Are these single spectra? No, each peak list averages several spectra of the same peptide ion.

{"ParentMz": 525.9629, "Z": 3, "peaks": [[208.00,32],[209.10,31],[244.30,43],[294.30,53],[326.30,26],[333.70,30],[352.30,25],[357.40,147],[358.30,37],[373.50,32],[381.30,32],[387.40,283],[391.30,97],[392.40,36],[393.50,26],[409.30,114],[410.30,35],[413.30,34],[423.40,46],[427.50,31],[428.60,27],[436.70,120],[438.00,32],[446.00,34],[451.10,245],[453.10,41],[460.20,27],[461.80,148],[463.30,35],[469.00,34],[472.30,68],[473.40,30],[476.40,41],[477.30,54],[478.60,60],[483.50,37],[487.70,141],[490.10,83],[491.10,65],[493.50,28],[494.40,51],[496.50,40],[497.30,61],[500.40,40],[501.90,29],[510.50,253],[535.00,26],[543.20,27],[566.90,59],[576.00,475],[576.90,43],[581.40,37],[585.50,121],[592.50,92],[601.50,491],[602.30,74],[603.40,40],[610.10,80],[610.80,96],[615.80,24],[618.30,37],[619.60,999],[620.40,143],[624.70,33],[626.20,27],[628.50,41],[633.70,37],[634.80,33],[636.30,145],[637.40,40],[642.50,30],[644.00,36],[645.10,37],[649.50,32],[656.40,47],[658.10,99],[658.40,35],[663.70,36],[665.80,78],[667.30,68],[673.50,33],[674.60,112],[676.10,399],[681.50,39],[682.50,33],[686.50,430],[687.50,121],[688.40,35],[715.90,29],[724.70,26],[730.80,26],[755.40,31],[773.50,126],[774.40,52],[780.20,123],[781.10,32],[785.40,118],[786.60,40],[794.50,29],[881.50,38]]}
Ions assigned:
244.30 y2
357.40 y3
472.30 y4
585.50 y5
686.50 y6
785.40 y7
461.80 y8++
576.00 y10++
619.60 y11++
676.10 y12++
451.10 y12+++
510.50 y9-H2O++
409.30 b4-NH3
636.30 b6-H2O
773.50 b7-H2O
387.40 b7-H2O++
601.50 b11-H2O++
658.10 b12-H2O++
487.70 b9-H2O++ or b9-NH3++
358.30 y3 13C
410.30 b4-NH3 13C
687.50 y6 13C
774.40 b7-H2O 13C
786.60 y7 13C
Proposed peptides:
1. QPLSLDHVTLDLPK: confident, 99%
Mods: none; Formula: C71H118N18O22; Share of listed intensity explained: 60%; Species: Schizosaccharomyces pombe; Residues the ladder does not order: Q1-P2, L5-D6, P13-K14

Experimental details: Sample from Schizosaccharomyces pombe. Tandem mass spectra were obtained by CID. MS2 resolution: low (0.5 m/z tolerance).